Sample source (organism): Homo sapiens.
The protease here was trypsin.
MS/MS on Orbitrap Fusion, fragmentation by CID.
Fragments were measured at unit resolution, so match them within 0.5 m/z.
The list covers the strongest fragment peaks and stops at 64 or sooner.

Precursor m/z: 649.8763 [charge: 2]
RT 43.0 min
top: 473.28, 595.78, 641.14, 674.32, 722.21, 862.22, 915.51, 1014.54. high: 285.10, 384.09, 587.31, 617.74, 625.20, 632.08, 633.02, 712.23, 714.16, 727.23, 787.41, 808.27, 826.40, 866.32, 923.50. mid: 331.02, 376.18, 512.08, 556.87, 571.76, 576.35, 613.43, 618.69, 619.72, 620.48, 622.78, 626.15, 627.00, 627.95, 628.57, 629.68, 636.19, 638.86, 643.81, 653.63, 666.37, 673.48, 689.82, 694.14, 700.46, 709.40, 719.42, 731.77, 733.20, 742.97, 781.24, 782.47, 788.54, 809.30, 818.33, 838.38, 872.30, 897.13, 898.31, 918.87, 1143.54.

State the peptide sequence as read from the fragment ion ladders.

Precursor at m/z 649.8763 and 2+, hence neutral mass 1297.738 Da.

We read the y series from the C-terminus, starting from water plus a proton (19.018):
y1 376.18: +357.16 = K(+229.16)
y2 473.28: +97.10 = P
y3 587.31: +114.03 = N
y4 674.32: +87.01 = S
y5 787.41: +113.09 = L/I
y6 915.51: +128.10 = Q
y7 1014.54: +99.03 = V
MH+ - last y ion: 284.21 = maybe F + H, or H + M(+15.99), or Q + R; order not shown

b ladder from the N-terminus, baseline proton = 1.007:
b2 285.10: +284.09 = maybe F + H, or H + M(+15.99), or Q + R; order not shown
b3 384.09: +98.99 = V
b4 512.08: +127.99 = Q
b5 625.20: +113.12 = L/I
b6 712.23: +87.03 = S
b7 826.40: +114.17 = N
b8 923.50: +97.10 = P
Between the last b ion and the whole peptide (MH+ - H2O): 357.23 = K(+229.16)

Putting the steps together: [284.09]VQLSNPK(tmt). This is not a full sequence. I and L are not distinguished.

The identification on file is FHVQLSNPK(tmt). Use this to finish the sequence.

- FH: calculated 284.127, observed 284.09
Peptide mass: 1297.735 Da (calculated).

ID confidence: 99%
Fragment annotation: b2 = 285.10, y1 = 376.18, b3 = 384.09, y2 = 473.28, b4 = 512.08, y8++ = 576.35, y3 = 587.31, b5 = 625.20, b5 isotope = 626.15, parent-H2O++ = 641.14, y4 = 674.32, b6 = 712.23, y5 = 787.41, y5 isotope = 788.54, b7-H2O = 808.27, b7 = 826.40, y6 = 915.51, b8 = 923.50, y7 = 1014.54